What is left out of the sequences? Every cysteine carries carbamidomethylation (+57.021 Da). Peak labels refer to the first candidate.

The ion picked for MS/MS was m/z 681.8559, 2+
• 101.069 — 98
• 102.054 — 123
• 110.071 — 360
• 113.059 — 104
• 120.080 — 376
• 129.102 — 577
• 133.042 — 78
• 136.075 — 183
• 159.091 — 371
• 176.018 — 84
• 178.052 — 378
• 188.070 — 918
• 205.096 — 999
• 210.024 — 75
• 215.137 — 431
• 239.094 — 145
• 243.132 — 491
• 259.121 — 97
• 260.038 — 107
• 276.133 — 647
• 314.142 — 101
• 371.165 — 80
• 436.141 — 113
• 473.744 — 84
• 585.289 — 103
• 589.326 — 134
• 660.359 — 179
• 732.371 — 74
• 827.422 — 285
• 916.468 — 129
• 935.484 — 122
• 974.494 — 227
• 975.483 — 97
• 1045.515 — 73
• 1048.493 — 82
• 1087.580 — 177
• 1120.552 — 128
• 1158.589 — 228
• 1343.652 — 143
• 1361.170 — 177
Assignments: y1 +W at 205.096, y2 +A at 276.133, y8 at 935.484, b2 +LE at 243.132, b8 at 827.422, b9 +F at 974.494, b10 +I at 1087.580, a2 at 215.137, imm. Q at 101.069, imm. E at 102.054, imm. F at 120.080, imm. W at 159.091
Peptide matches:
1. LEGQAAKEFIAW (secure)
Theoretical neutral mass: 1361.6980 Da
Mass error: -0.5 ppm
Cleavages seen: 6 of 11
Observed mass: 1361.697 Da
Order not shown by the fragments: L1-E2, G3-Q4, A5-E8

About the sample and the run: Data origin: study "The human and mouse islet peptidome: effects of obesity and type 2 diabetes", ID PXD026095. The study's record names Homo sapiens and Mus musculus. These are peptides measured without any protease digest. Note that the instrument was Q Exactive.